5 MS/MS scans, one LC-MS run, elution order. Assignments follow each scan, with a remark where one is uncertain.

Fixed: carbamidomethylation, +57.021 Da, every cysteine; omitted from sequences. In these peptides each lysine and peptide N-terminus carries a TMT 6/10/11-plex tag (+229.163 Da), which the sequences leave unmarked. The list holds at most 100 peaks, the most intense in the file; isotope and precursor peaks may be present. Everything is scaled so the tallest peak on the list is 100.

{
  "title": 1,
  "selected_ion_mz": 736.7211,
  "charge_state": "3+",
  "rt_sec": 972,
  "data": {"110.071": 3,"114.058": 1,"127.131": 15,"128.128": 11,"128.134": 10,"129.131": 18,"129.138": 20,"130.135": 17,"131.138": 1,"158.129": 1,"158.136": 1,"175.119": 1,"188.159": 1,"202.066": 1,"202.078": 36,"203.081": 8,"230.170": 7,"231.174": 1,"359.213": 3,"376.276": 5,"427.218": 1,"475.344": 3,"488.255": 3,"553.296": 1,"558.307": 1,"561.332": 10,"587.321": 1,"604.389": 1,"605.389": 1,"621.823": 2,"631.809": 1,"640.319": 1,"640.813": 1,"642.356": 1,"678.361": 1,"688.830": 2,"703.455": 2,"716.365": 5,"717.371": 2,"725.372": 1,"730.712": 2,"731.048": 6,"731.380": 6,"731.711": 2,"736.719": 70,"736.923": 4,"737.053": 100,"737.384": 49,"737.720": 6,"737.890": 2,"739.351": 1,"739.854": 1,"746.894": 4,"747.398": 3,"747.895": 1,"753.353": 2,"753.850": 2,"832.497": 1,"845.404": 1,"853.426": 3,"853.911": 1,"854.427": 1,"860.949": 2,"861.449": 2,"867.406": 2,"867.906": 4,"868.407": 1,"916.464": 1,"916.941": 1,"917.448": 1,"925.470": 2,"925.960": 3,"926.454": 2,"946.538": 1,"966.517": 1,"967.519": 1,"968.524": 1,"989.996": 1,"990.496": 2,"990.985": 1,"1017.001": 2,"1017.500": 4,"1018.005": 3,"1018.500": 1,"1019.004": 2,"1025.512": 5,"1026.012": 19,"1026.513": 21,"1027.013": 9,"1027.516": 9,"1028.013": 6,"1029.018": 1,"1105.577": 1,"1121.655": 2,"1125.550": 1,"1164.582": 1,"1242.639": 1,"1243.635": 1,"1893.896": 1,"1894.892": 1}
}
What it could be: unassigned

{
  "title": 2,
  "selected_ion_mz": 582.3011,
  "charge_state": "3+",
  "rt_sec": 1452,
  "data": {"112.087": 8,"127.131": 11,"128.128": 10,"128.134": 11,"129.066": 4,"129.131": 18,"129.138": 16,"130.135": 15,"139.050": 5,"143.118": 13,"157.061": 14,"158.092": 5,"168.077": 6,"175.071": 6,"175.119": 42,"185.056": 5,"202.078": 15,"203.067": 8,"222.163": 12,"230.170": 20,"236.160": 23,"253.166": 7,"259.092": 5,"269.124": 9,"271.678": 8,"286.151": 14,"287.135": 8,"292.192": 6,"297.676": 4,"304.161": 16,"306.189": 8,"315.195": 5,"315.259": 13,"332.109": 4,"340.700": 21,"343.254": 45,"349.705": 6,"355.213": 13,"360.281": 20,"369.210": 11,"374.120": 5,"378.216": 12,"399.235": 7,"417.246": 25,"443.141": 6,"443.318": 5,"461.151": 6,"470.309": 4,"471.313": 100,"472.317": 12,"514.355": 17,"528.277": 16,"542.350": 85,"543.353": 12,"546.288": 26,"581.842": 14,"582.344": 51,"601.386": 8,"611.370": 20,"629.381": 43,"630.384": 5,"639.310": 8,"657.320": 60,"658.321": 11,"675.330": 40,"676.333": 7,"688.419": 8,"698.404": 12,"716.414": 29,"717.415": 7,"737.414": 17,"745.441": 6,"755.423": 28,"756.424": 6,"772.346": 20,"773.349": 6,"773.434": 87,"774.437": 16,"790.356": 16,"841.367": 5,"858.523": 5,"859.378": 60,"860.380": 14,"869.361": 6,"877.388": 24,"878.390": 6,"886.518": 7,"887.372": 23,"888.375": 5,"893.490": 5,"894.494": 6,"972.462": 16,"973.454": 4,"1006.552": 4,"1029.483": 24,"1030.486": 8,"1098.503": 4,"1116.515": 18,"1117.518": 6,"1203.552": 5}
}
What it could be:
* IQASSGLS[Dehydrated]DEEIER [about even]
* IQASSGLSDE[Dehydrated]EIER [less likely]
* IQASSGLSD[Dehydrated]EEIER [less likely]
Fragment annotation for the leading candidate:
* 471.313 = b2
* 773.434 = b6
* 542.350 = b3
* 657.320 = y5-H2O
* 859.378 = y7
* 343.254 = b1
* 629.381 = b4
* 175.119 = y1
* 675.330 = y5
* 716.414 = b5
* 755.423 = b6-H2O
* 546.288 = y4
* 417.246 = y3
* 1029.483 = y9
* 230.170 = tag ion
* 611.370 = b4-H2O
* 772.346 = y6-H2O
* 129.131 = reporter
* 1116.515 = y10
* 514.355 = a3
* 129.138 = reporter
* 774.437 = b6 iso1
* 972.462 = y8
* 790.356 = y6
* 304.161 = y2
* 528.277 = y4-H2O
* 130.135 = reporter
* 286.151 = y2-H2O
* 860.380 = y7 iso1
* 157.061 = S[Dehydrated]D-CO internal
* 315.259 = a1
* 698.404 = b5-H2O
* 472.317 = b2 iso1
* 543.353 = b3 iso1
* 127.131 = reporter
* 128.134 = reporter
* 658.321 = y5-H2O iso1
* 128.128 = reporter
* 287.135 = y2-NH3
* 1030.486 = y9 iso1
* 112.087 = R-NH3 immonium
* 688.419 = a5
* 601.386 = a4
* 676.333 = y5 iso1
* 886.518 = b7
* 399.235 = y3-H2O
* 717.415 = b5 iso1
* 745.441 = a6
* 1117.518 = y10 iso1
* 756.424 = b6-H2O iso1
* 175.071 = SS internal
* 773.349 = y6-H2O iso1
* 443.141 = S[Dehydrated]DEE internal
* 841.367 = y7-H2O
* 259.092 = EE internal
* 374.120 = DEE internal
* 158.092 = y1-NH3
* 1203.552 = y11
* 858.523 = a7
* 185.056 = S[Dehydrated]D internal
* 443.318 = a2
* 630.384 = b4 iso1
* 1098.503 = y10-H2O

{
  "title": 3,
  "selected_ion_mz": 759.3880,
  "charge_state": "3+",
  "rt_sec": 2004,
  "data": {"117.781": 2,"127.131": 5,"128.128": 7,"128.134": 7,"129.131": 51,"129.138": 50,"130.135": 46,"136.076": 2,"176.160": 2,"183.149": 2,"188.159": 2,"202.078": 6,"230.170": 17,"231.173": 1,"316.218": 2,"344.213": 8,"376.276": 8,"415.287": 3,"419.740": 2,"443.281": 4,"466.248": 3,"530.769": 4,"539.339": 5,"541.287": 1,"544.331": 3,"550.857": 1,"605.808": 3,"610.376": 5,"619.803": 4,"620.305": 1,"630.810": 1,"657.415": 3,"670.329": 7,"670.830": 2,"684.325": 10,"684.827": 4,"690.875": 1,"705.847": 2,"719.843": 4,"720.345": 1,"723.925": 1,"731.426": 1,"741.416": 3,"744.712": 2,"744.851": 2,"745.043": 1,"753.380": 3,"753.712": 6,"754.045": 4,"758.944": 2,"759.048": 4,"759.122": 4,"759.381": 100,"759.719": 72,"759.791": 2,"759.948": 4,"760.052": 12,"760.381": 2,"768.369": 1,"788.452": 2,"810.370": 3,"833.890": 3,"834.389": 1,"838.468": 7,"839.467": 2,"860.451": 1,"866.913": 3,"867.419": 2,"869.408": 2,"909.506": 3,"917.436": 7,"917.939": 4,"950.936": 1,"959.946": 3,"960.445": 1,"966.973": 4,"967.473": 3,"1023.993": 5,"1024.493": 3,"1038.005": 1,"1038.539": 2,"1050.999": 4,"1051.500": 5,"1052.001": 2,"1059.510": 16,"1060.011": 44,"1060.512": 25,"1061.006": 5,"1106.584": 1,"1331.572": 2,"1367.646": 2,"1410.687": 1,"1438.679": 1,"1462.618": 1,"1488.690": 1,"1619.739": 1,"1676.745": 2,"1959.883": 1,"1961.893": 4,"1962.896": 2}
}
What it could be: none found

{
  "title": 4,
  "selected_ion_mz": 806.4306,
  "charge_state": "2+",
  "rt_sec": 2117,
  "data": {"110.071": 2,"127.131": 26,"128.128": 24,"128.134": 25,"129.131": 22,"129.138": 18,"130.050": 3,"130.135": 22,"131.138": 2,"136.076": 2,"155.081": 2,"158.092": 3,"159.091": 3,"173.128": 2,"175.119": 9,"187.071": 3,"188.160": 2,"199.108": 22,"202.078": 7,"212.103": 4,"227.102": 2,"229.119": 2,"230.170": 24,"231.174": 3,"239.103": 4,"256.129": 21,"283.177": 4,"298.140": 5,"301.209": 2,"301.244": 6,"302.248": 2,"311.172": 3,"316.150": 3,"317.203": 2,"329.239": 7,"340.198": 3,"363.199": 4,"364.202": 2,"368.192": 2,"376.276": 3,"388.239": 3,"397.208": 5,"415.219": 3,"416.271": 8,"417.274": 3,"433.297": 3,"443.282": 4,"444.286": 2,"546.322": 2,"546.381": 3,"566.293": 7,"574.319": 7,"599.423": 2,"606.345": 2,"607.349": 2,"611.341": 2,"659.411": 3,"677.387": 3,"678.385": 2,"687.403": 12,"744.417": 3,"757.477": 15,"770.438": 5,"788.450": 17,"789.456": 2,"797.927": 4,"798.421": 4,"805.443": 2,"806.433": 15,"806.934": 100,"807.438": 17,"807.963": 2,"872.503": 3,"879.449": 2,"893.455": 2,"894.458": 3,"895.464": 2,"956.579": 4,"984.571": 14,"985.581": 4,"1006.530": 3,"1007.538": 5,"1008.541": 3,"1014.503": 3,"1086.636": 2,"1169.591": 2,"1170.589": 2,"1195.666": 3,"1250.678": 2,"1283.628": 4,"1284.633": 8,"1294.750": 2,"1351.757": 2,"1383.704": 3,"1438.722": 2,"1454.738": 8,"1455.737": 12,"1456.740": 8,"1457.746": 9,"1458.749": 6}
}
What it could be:
* VNYAESLLESTR with an M+1 precursor [more likely than not]
* VNYAESLIESTR with an M+1 precursor [less likely]
Fragment annotation for the leading candidate:
* 127.131 = reporter
* 128.134 = reporter
* 128.128 = reporter
* 230.170 = tag ion
* 129.131 = reporter
* 130.135 = reporter
* 129.138 = reporter
* 175.119 = y1
* 329.239 = b1
* 301.244 = a1
* 363.199 = y3
* 443.282 = b2
* 231.174 = tag ion iso1
* 894.458 = b6 iso1
* 677.387 = b4
* 158.092 = y1-NH3
* 893.455 = b6
* 606.345 = b3
* 136.076 = Y immonium
* 895.464 = b6 iso2
* 678.385 = b4 iso1
* 444.286 = b2 iso1
* 131.138 = reporter
* 607.349 = b3 iso1
* 302.248 = a1 iso1
* 364.202 = y3 iso1

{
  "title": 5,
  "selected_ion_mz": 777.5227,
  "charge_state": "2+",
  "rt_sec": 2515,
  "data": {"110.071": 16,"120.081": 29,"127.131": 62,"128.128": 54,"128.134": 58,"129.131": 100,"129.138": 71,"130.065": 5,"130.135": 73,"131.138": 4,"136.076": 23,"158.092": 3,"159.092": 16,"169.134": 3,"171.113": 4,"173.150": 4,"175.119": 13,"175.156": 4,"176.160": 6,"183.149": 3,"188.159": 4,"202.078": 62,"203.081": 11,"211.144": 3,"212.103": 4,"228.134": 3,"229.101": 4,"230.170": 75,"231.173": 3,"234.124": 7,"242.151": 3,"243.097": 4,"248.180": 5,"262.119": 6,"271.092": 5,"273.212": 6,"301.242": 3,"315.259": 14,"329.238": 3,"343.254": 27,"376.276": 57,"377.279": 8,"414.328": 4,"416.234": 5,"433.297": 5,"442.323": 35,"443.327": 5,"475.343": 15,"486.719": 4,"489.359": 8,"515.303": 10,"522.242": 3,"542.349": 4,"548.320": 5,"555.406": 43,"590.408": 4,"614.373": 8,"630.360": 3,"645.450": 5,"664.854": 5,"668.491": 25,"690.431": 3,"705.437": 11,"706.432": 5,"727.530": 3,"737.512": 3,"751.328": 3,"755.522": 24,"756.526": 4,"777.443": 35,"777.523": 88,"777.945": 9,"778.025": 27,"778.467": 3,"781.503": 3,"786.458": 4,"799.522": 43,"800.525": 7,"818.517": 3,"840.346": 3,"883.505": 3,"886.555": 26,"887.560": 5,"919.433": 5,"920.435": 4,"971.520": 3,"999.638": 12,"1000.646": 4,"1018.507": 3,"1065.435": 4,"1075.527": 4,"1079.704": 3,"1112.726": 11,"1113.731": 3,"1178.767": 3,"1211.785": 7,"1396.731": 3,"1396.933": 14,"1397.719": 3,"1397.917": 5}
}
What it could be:
* LVLLSPGGIVK [almost certain]
Fragment annotation:
* 129.131 = reporter
* 777.523 = parent^2+
* 230.170 = tag ion
* 130.135 = reporter
* 129.138 = reporter
* 127.131 = reporter
* 128.134 = reporter
* 376.276 = y1
* 128.128 = reporter
* 555.406 = b3
* 799.522 = y6
* 442.323 = b2
* 778.025 = parent^2+ iso1
* 343.254 = b1
* 886.555 = y7
* 668.491 = b4
* 755.522 = b5
* 475.343 = y2
* 315.259 = a1
* 999.638 = y8
* 1112.726 = y9
* 377.279 = y1 iso1
* 800.525 = y6 iso1
* 1211.785 = y10
* 645.450 = y4
* 887.560 = y7 iso1
* 443.327 = b2 iso1
* 414.328 = a2
* 756.526 = b5 iso1
* 131.138 = reporter
* 1000.646 = y8 iso1
* 171.113 = GI internal
* 212.103 = PGG internal
* 231.173 = tag ion iso1
* 228.134 = GGI internal
* 727.530 = a5
* 737.512 = b5-H2O
* 1178.767 = b10
* 1079.704 = b9
* 1113.731 = y9 iso1

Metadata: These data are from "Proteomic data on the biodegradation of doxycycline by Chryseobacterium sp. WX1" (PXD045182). Sample source (organism): Chryseobacterium sp. P567. Sample details: strain: WX1; material: cells; time: 24 h; medium: doxycycline degradation medium. The digestion used trypsin. Fragmentation was carried out by HCD, with Orbitrap Exploris 480 as the instrument.